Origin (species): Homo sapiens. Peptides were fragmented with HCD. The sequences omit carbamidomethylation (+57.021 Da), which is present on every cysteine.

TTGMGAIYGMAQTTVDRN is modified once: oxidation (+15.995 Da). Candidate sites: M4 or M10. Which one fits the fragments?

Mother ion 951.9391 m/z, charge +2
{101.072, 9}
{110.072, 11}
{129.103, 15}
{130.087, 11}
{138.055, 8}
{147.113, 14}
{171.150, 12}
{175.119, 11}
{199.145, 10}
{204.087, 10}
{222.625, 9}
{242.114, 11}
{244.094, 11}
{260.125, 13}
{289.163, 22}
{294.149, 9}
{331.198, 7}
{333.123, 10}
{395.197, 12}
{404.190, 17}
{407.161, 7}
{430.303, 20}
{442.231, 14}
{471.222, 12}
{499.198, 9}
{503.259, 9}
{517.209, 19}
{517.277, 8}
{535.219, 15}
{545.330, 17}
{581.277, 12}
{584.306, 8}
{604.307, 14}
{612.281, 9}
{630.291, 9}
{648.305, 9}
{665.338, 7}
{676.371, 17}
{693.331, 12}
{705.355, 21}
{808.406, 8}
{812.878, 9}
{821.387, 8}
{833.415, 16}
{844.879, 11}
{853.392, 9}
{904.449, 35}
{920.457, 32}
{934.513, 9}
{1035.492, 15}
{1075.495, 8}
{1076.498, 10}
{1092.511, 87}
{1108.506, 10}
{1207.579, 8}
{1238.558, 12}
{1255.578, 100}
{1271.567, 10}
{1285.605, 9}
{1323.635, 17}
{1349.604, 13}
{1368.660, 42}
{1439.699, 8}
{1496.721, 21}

The modified residue is M4: TTGM[Oxidation]GAIYGMAQTTVDRN. The fragment evidence, y10 at 1092.511, y11 at 1255.578 and y12 at 1368.660, agrees with M4 but not with M10.

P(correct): 99%
Fragment ions:
mz,ion
101.072,imm(Q)
242.114,b3-H2O
260.125,b3
289.163,y2
333.123,GM[Oxidation]GA internal
404.190,y3
407.161,b4
471.222,b6-CH4SO
503.259,y4
517.209,b6-H2O
535.219,b6
584.306,b7-CH4SO
604.307,y5
630.291,b7-H2O
648.305,b7
705.355,y6
833.415,y7
904.449,y8
1035.492,y9
1075.495,y10-NH3
1076.498,y10-NH3 M+1
1092.511,y10
1238.558,y11-NH3
1255.578,y11
1368.660,y12
1439.699,y13
1496.721,y14